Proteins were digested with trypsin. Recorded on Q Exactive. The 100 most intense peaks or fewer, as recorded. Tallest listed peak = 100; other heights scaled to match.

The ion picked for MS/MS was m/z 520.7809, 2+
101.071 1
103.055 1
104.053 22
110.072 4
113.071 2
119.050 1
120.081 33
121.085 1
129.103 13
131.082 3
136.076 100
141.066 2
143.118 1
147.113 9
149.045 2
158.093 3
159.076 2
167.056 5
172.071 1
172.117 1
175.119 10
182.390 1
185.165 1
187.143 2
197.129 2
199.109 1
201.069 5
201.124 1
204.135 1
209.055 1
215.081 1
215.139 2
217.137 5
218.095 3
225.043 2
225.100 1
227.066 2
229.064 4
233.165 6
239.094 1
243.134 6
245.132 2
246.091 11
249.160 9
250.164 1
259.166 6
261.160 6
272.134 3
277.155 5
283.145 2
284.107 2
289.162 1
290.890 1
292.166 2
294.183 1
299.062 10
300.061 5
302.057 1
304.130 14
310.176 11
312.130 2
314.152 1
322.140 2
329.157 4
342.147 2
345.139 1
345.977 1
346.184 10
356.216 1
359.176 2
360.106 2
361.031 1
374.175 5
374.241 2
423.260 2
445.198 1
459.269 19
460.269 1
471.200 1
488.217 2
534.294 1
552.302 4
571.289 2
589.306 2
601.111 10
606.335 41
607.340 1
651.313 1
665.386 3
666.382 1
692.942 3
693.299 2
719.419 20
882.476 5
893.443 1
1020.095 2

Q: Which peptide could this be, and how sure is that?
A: GTYLFIGNR (0.99)

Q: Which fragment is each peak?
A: [(175.119, "y1"), (289.162, "y2"), (346.184, "y3"), (459.269, "y4"), (606.335, "y5"), (719.419, "y6"), (882.476, "y7"), (159.076, "b2"), (322.140, "b3"), (158.093, "y1-NH3"), (272.134, "y2-NH3"), (329.157, "y3-NH3"), (589.306, "y5-NH3"), (141.066, "b2-H2O"), (304.130, "b3-H2O"), (131.082, "a2"), (172.071, "int GN"), (233.165, "int LF-CO"), (249.160, "int YL-CO"), (261.160, "int LF"), (277.155, "int YL"), (374.241, "int LFI"), (120.081, "F immonium"), (136.076, "Y immonium"), (121.085, "F immonium M+1"), (250.164, "int YL-CO M+1"), (460.269, "y4 M+1"), (607.340, "y5 M+1")]

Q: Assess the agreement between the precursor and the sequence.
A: Calc. m/z 520.7798, error +2.1 ppm.

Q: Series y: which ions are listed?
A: y1, y2, y3, y4, y5, y6 and y7.

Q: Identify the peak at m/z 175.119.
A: The ion observed at m/z 175.119 is y1. It represents the last residue (R), charge 1+.